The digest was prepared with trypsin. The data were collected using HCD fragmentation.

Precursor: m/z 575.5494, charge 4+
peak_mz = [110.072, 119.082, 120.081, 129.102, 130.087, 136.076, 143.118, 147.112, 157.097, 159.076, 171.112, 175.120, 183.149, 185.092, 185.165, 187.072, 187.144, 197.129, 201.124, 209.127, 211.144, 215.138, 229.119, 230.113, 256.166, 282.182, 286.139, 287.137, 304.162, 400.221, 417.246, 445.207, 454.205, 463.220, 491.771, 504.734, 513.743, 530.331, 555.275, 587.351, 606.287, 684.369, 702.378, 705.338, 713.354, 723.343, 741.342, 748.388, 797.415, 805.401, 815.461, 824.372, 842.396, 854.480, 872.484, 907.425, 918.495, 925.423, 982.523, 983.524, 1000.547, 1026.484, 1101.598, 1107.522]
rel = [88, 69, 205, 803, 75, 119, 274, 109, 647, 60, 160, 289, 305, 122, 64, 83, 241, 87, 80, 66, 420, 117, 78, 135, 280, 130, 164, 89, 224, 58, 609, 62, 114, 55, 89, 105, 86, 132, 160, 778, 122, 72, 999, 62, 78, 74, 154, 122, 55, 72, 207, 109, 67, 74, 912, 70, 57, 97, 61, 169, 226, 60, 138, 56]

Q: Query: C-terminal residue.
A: R = arginine.

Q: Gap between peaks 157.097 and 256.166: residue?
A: Peak-to-peak difference 99.069; matches valine (V), residue mass 99.068.

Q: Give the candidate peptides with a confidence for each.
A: {"GVVPLAGTDGETTTQGLDGLLER": "confident, 99%"}

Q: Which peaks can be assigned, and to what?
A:
* 175.12 = y1
* 304.16 = y2
* 417.25 = y3
* 209.13 = y3^2
* 530.33 = y4
* 587.35 = y5
* 702.38 = y6
* 815.46 = y7
* 872.48 = y8
* 1000.55 = y9
* 1101.60 = y10
* 157.10 = b2
* 256.17 = b3
* 287.14 = y2-NH3
* 400.22 = y3-NH3
* 684.37 = y6-H2O
* 854.48 = y8-H2O
* 982.52 = y9-H2O
* 983.52 = y9-NH3
* 491.77 = y9-H2O^2
* 129.10 = a2
* 143.12 = GL-CO internal
* 159.08 = GT internal
* 171.11 = GL internal
* 183.15 = PL-CO internal
* 187.07 = GE internal
* 197.13 = VP internal
* 201.12 = LD-CO internal
* 211.14 = PL internal
* 229.12 = LD internal
* 230.11 = TQ internal
* 282.18 = PLA internal
* 286.14 = GLD internal
* 555.28 = PLAGTD internal

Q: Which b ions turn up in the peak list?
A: b2 and b3.

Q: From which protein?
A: Fructose-bisphosphate aldolase C (Aldoc, P05063, Mus musculus), residues 112 to 134.

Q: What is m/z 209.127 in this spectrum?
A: m/z 209.127 corresponds to y3^2, i.e. the last 3 residues (LER), charge 2+.

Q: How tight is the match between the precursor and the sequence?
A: Calc. m/z 575.5499, error -0.8 ppm.